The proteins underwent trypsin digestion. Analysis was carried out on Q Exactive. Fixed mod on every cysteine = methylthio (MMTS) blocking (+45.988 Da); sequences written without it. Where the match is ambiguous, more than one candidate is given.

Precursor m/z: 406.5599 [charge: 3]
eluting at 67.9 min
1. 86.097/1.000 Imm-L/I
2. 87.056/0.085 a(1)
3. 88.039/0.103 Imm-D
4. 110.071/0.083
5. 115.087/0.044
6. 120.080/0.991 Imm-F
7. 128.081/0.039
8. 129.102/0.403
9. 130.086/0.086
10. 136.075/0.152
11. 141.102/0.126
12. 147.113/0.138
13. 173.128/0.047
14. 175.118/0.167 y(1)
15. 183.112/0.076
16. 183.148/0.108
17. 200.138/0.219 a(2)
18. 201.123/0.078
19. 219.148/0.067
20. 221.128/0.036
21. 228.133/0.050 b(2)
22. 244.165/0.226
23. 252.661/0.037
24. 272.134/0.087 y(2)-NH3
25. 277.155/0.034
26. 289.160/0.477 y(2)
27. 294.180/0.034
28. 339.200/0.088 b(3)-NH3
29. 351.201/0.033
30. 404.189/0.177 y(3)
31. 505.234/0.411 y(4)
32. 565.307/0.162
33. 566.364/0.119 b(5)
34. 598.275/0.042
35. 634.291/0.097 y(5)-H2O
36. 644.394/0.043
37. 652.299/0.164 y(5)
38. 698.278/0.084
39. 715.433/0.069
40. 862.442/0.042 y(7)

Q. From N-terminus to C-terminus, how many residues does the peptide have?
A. 10 residues in total.

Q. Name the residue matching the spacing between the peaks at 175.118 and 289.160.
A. That is a gap of 114.042, so it matches asparagine (N) (residue mass 114.043).

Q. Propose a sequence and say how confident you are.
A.
#1 NIKPIFTDNR [99%]

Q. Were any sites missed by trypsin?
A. There are none.

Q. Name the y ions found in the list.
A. y1, y2, y3, y4, y5 and y7.

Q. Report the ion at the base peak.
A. Assignment for m/z 86.097: Imm-L/I, i.e. the immonium ion of leucine or isoleucine.